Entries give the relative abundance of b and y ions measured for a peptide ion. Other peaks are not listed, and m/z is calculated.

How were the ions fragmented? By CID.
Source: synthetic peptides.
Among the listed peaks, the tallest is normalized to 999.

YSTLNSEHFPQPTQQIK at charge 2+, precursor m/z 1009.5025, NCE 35
352.15  6 "b3"
388.26  24 "y3"
465.23  10 "b4"
470.27  15 "y8^2"
516.31  58 "y4"
540.24  11 "b9^2"
617.36  12 "y5"
652.80  25 "b11^2"
666.31  3 "b6"
676.85  16 "y11^2"
701.33  7 "b12^2"
714.41  414 "y6"
720.37  17 "y12^2"
777.39  29 "y13^2"
795.35  16 "b7"
815.88  36 "b14^2"
833.93  30 "y14^2"
842.47  37 "y7"
879.91  308 "b15^2"
884.45  116 "y15^2"
927.97  127 "y16^2"
932.41  247 "b8"
936.45  205 "b16^2"
939.53  999 "y8"
1079.48  746 "b9"
1086.59  378 "y9"
1176.53  24 "b10"
1223.65  197 "y10"
1304.59  393 "b11"
1352.70  50 "y11"
1401.64  6 "b12"
1439.73  128 "y12"
1502.69  55 "b13"
1553.77  53 "y13"
1630.75  38 "b14"
1758.81  51 "b15"
1854.93  4 "y16"
1871.89  18 "b16"

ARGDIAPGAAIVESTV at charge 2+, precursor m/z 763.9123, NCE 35
219.13  3 "y2"
228.15  3 "b2"
285.17  10 "b3"
306.17  33 "y3"
369.70  17 "b8^2"
400.19  69 "b4"
405.22  15 "b9^2"
435.21  52 "y4"
440.74  28 "b10^2"
497.28  71 "b11^2"
513.28  183 "b5"
534.28  113 "y5"
546.81  149 "b12^2"
584.32  999 "b6"
611.33  276 "b13^2"
647.36  195 "y6"
654.85  282 "b14^2"
681.37  74 "b7"
705.37  569 "b15^2"
718.40  187 "y7"
728.39  108 "y15^2"
738.39  46 "b8"
789.44  19 "y8"
809.43  137 "b9"
846.46  72 "y9"
880.46  182 "b10"
943.51  894 "y10"
993.55  344 "b11"
1014.55  184 "y11"
1092.62  250 "b12"
1127.63  14 "y12"
1221.66  137 "b13"
1242.66  13 "y13"
1299.68  12 "y14"
1308.69  66 "b14"
1409.74  3 "b15"

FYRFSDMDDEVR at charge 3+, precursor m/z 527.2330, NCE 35
175.12  84 "y1"
202.12  12 "y3^2"
234.12  4 "b3^2"
259.63  17 "y4^2"
274.19  102 "y2"
311.14  37 "b2"
317.15  43 "y5^2"
351.17  22 "b5^2"
382.67  66 "y6^2"
403.23  107 "y3"
408.69  126 "b6^2"
440.18  39 "y7^2"
467.24  105 "b3"
474.21  135 "b7^2"
483.70  84 "y8^2"
518.26  999 "y4"
557.23  26 "y9^2"
589.23  80 "b9^2"
614.31  29 "b4"
633.28  455 "y5"
635.28  219 "y10^2"
653.76  103 "b10^2"
701.34  39 "b5"
703.29  63 "b11^2"
716.81  139 "y11^2"
764.32  60 "y6"
816.37  121 "b6"
879.35  58 "y7"
947.41  24 "b7"
966.38  2 "y8"
1062.43  2 "b8"
1177.46  2 "b9"

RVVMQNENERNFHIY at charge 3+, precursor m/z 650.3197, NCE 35
182.08  1 "y1"
256.18  1 "b2"
295.17  34 "y2"
307.68  1 "b5^2"
347.17  1 "y5^2"
355.25  6 "b3"
364.70  2 "b6^2"
425.22  6 "y6^2"
429.22  7 "b7^2"
432.22  12 "y3"
486.24  9 "b8^2"
486.29  9 "b4"
546.76  62 "y8^2"
579.29  5 "y4"
611.29  3 "y9^2"
614.34  11 "b5"
628.81  9 "b10^2"
668.31  3 "y10^2"
685.83  65 "b11^2"
693.34  3 "y5"
728.39  9 "b6"
732.34  1 "y11^2"
759.37  552 "b12^2"
797.86  6 "y12^2"
827.90  999 "b13^2"
847.39  5 "y13^2"
849.44  3 "y6"
857.43  14 "b7"
884.44  21 "b14^2"
896.93  12 "y14^2"
971.47  2 "b8"
978.48  4 "y7"
1092.52  4 "y8"
1100.52  10 "b9"
1221.56  1 "y9"
1256.62  1 "b10"
1335.61  1 "y10"
1370.66  1 "b11"

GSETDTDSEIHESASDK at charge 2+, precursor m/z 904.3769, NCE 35
349.17  21 "y3"
375.15  58 "b4"
420.21  33 "y4"
490.18  60 "b5"
507.24  261 "y5"
551.75  43 "y10^2"
586.74  18 "b11^2"
591.23  38 "b6"
609.27  14 "y11^2"
636.28  316 "y6"
659.79  103 "y12^2"
706.25  176 "b7"
730.29  8 "b14^2"
767.83  259 "y14^2"
773.34  708 "y7"
793.28  61 "b8"
832.35  98 "y15^2"
886.43  999 "y8"
922.33  32 "b9"
1015.47  181 "y9"
1035.41  48 "b10"
1102.50  551 "y10"
1172.47  199 "b11"
1217.53  351 "y11"
1301.51  317 "b12"
1318.58  388 "y12"
1433.60  177 "y13"
1534.65  32 "y14"
1546.61  48 "b15"
1661.64  90 "b16"

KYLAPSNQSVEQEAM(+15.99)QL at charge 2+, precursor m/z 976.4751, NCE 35
292.17  38 "b2"
405.25  200 "b3"
407.20  174 "y3"
476.29  999 "b4"
478.23  126 "y4"
495.26  6 "b9^2"
573.34  25 "b5"
607.28  75 "y5"
609.31  15 "b11^2"
660.37  83 "b6"
673.34  17 "b12^2"
735.33  222 "y6"
737.86  34 "b13^2"
773.38  81 "b14^2"
774.41  174 "b7"
846.90  284 "b15^2"
864.38  454 "y7"
902.47  700 "b8"
910.93  567 "b16^2"
963.45  95 "y8"

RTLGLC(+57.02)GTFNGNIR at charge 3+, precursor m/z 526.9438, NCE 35
175.12  92 "y1"
186.12  15 "b3^2"
201.63  46 "y3^2"
214.63  13 "b4^2"
230.14  19 "y4^2"
258.16  39 "b2"
271.18  84 "b5^2"
287.16  53 "y5^2"
288.20  77 "y2"
351.19  200 "b6^2"
360.69  246 "y6^2"
371.24  83 "b3"
379.70  75 "b7^2"
402.25  138 "y3"
411.22  120 "y7^2"
428.26  202 "b4"
439.73  227 "y8^2"
459.27  591 "y4"
503.76  420 "b9^2"
519.74  108 "y9^2"
541.35  548 "b5"
560.78  350 "b10^2"
573.31  999 "y5"
576.28  23 "y10^2"
589.29  117 "b11^2"
604.80  50 "y11^2"
646.31  123 "b12^2"
661.34  49 "y12^2"
701.38  296 "b6"
702.86  235 "b13^2"
711.86  40 "y13^2"
720.38  416 "y6"
758.40  91 "b7"
821.43  149 "y7"
859.45  138 "b8"
878.45  146 "y8"
1006.51  25 "b9"
1038.48  8 "y9"
1120.56  5 "b10"
1151.56  1 "y10"
1208.58  1 "y11"

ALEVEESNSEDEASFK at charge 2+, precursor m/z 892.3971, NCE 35
294.18  79 "y2"
314.17  101 "b3"
381.21  248 "y3"
413.24  121 "b4"
452.25  183 "y4"
513.72  4 "y9^2"
542.28  238 "b5"
557.24  1 "y10^2"
581.29  122 "y5"
621.76  8 "y11^2"
671.32  348 "b6"
686.28  29 "y12^2"
696.32  281 "y6"
735.82  148 "y13^2"
758.36  256 "b7"
800.34  270 "y14^2"
825.36  245 "y7"
856.88  20 "y15^2"
872.40  211 "b8"
912.39  617 "y8"
959.43  136 "b9"
1026.44  510 "y9"
1088.47  138 "b10"
1113.47  999 "y10"
1203.50  113 "b11"
1242.51  710 "y11"
1332.54  254 "b12"
1371.55  624 "y12"
1403.58  347 "b13"
1470.62  257 "y13"
1490.61  149 "b14"
1599.67  39 "y14"
1637.68  107 "b15"

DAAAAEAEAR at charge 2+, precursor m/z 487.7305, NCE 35
175.12  151 "y1"
187.07  254 "b2"
246.16  214 "y2"
258.11  433 "b3"
288.14  61 "y5^2"
323.66  27 "y6^2"
329.15  559 "b4"
359.18  45 "y7^2"
375.20  241 "y3"
394.70  507 "y8^2"
400.18  568 "b5"
446.24  540 "y4"
529.23  299 "b6"
575.28  744 "y5"
600.26  234 "b7"
646.32  999 "y6"
717.35  553 "y7"
729.30  149 "b8"
788.39  267 "y8"
800.34  79 "b9"
859.43  3 "y9"

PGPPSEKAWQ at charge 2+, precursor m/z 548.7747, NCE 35
155.08  4 "b2"
252.13  21 "b3"
331.17  2 "y5^2"
333.16  28 "y2"
347.18  15 "b7^2"
349.19  42 "b4"
382.70  10 "b8^2"
404.19  16 "y3"
423.21  21 "y7^2"
436.22  40 "b5"
471.74  999 "y8^2"
475.74  146 "b9^2"
500.25  41 "y9^2"
532.29  77 "y4"
565.26  154 "b6"
661.33  15 "y5"
693.36  63 "b7"
748.36  26 "y6"
764.39  56 "b8"
845.42  99 "y7"
942.47  38 "y8"
950.47  138 "b9"
999.49  33 "y9"

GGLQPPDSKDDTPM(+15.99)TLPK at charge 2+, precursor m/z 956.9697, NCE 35
356.19  25 "b4"
357.25  12 "y3"
453.25  16 "b5"
458.30  12 "y4"
498.24  2 "b10^2"
517.25  4 "y9^2"
550.30  7 "b6"
581.29  3 "y10^2"
605.33  3 "y5"
606.28  5 "b12^2"
624.81  19 "y11^2"
654.81  5 "b13^2"
665.33  39 "b7"
682.32  18 "y12^2"
702.39  61 "y6"
728.32  7 "b14^2"
730.85  25 "y13^2"
752.36  28 "b8"
779.38  999 "y14^2"
803.43  253 "y7"
835.39  111 "b16^2"
843.41  27 "y15^2"
880.45  13 "b9"
883.92  8 "b17^2"
899.95  16 "y16^2"
918.46  67 "y8"
928.46  12 "y17^2"
995.48  35 "b10"
1033.49  56 "y9"
1110.51  192 "b11"
1161.58  25 "y10"
1211.55  65 "b12"
1248.61  142 "y11"
1308.61  1 "b13"
1363.64  16 "y12"
1455.64  6 "b14"
1460.69  68 "y13"
1556.69  13 "b15"
1557.75  236 "y14"
1669.77  119 "b16"
1766.83  1 "b17"

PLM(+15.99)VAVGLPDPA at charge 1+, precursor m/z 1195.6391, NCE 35
358.18  32 "b3"
399.19  17 "y4"
457.25  59 "b4"
512.27  8 "y5"
528.29  107 "b5"
569.29  13 "y6"
627.35  273 "b6"
668.36  42 "y7"
684.37  230 "b7"
739.40  27 "y8"
797.46  999 "b8"
838.47  10 "y9"
894.51  25 "b9"
985.50  15 "y10"
1009.54  243 "b10"
1098.59  1 "y11"
1106.59  46 "b11"